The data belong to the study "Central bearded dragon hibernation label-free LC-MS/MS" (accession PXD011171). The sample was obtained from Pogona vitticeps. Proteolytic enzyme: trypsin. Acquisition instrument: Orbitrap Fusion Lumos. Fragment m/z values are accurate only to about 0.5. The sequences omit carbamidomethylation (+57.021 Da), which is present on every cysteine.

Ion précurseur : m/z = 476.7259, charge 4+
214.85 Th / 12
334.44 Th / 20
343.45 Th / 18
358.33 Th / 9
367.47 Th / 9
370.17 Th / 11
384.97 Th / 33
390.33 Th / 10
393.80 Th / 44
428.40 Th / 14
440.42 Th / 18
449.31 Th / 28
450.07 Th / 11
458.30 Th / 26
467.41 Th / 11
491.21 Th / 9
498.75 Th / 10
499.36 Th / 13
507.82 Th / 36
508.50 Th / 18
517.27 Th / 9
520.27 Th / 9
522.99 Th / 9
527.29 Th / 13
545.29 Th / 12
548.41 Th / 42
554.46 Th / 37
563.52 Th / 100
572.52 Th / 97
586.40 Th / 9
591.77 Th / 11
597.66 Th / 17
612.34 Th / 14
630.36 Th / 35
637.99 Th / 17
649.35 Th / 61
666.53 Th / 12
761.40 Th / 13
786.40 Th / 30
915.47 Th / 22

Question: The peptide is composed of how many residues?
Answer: It contains 17 residues.

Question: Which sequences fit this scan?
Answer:
1. LKSEDGMEVEHTGTQSR (confidence 0.99)

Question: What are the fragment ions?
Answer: 572.52 y10^2, 649.35 y6, 393.80 y7^2, 548.41 y5, 507.82 y9^2, 630.36 b6, 786.40 y7, 449.31 y8-18^2, 458.30 b4 or y8^2, 915.47 y8, 637.99 y11^2, 597.66 y16^3, 612.34 b6-18, 761.40 b7, 666.53 y12^2, 545.29 a5, 390.33 y3, 491.21 y4

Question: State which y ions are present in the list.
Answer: y3, y4, y5, y6, y7, y8, y9, y10, y11, y12 and y16.

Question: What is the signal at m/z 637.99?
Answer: The signal at m/z 637.99 is annotated y11^2: the last 11 residues (MEVEHTGTQSR), charge 2+.